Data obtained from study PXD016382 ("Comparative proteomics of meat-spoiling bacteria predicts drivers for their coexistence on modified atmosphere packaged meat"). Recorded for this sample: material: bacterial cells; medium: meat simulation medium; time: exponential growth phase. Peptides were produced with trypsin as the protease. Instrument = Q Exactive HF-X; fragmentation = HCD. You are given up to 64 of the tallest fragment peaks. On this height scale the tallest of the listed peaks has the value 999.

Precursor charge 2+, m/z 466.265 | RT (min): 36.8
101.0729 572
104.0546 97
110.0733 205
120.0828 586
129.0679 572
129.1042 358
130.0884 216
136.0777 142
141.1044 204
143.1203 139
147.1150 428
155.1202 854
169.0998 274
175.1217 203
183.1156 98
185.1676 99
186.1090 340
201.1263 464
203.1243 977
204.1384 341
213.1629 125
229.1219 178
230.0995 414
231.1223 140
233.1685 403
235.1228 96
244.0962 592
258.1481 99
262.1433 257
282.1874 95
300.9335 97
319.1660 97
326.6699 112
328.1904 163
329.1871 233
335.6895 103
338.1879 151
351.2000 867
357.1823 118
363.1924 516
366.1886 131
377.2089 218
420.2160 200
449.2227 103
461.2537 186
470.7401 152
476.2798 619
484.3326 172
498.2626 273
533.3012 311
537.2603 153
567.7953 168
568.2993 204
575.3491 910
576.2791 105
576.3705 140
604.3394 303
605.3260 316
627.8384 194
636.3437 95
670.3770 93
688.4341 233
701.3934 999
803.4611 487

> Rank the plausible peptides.
GADIVITDK (confidence 0.99)

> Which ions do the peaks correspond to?
a2 101.0729, b2 129.0679, y1-H2O 129.1042, y1-NH3 130.0884, y1 147.1150, b3 244.0962, y2 262.1433, DIV internal 328.1904, a4 329.1871, b4 357.1823, y3 363.1924, y4 476.2798, y5 575.3491, y6 688.4341, y7 803.4611
Further peaks fit a co-eluting peptide: VMPALTDGK, charge 2, m/z 466.26; its peaks: y2 204.1384, y3 319.1660, y4 420.2160, y5 533.3012, y6 604.3394, y7 701.3934